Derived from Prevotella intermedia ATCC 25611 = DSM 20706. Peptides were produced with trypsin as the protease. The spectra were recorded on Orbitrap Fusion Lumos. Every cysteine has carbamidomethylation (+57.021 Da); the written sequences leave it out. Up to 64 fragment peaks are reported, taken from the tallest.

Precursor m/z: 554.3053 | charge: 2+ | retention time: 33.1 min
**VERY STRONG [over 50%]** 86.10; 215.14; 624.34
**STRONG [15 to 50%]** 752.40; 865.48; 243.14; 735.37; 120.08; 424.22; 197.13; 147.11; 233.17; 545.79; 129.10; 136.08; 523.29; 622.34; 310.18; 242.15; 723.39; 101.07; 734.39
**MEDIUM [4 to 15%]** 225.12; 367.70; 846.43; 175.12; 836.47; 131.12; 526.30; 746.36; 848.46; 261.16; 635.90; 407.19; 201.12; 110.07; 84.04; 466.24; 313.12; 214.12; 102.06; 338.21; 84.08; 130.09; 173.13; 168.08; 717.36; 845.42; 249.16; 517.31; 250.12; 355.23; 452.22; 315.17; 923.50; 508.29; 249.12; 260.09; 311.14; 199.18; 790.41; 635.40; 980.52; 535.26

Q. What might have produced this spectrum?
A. ELLQTVNYK (high, 99%)

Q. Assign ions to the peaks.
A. 84.04 -> E-18 immonium | 84.08 -> K-17 immonium | 86.10 -> L/I immonium | 101.07 -> Q immonium | 102.06 -> a1 | 129.10 -> y1-18 | 130.09 -> y1-17 | 136.08 -> Y immonium | 147.11 -> y1 | 173.13 -> int TV-28 | 201.12 -> int TV | 214.12 -> int VN | 215.14 -> a2 | 225.12 -> b2-18 | 242.15 -> int LQ | 243.14 -> b2 | 310.18 -> y2 | 315.17 -> int TVN | 338.21 -> b3-18 | 355.23 -> int LLQ | 367.70 -> y6-18^2 | 407.19 -> y3-17 | 424.22 -> y3 | 523.29 -> y4 | 624.34 -> y5 | 734.39 -> y6-18 | 735.37 -> y6-17 | 752.40 -> y6 | 848.46 -> y7-17 | 865.48 -> y7